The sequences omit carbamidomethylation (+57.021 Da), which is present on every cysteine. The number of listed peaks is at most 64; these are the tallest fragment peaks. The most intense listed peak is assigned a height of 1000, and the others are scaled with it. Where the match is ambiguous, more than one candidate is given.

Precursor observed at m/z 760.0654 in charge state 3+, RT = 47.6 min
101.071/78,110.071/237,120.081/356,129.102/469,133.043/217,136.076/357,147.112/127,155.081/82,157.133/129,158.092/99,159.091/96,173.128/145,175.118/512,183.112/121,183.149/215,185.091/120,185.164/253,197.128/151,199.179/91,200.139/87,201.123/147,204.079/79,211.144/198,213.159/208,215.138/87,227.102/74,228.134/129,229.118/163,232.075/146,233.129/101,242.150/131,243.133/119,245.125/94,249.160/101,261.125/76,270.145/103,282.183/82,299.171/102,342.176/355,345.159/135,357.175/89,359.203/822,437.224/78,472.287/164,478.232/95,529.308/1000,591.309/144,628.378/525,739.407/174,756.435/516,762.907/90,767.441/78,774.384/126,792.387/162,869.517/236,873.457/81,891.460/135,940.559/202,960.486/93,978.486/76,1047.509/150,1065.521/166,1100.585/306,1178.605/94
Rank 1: KSFDINSVSSICAIQVGIPSR
Match confidence: confident
Modifications: only the fixed ones
Molecular formula: C98H164N28O32S
Share of listed intensity explained: 71%
Backbone bonds with an ion: 15 of 20
Neutral mass: 2277.174 Da
Order not shown by the fragments: K1-D4, N6-S7, P19-S20
Identified fragments:
mz,ion
175.118,y1+
359.203,y3+
472.287,y4+
529.308,y5+
628.378,y6+
756.435,y7+
869.517,y8+
940.559,y9+
1100.585,y10+
478.232,b4+
591.309,b5+
792.387,b7+
891.460,b8+
978.486,b9+
1065.521,b10+
1178.605,b11+
960.486,b18++
158.092,y1-NH3+
245.125,y2-NH3+
342.176,y3-NH3+
228.134,y4-NH3++
739.407,y7-NH3+
774.384,b7-H2O+
437.224,b8-H2O++
1047.509,b10-H2O+
173.128,int(SI-CO)
183.112,int(SI-H2O)
183.149,int(IP-CO)
185.091,int(PS)
201.123,int(SI)
204.079,int(CA-CO)
211.144,int(IP)
229.118,int(DI)
232.075,int(CA)
242.150,int(IQ)
345.159,int(ICA)
101.071,Imm-Q
120.081,Imm-F
133.043,Imm-C(cam)

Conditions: Sample conditions: run type: standard. Fragmentation = HCD. No biological sample was used; the peptides were synthesised.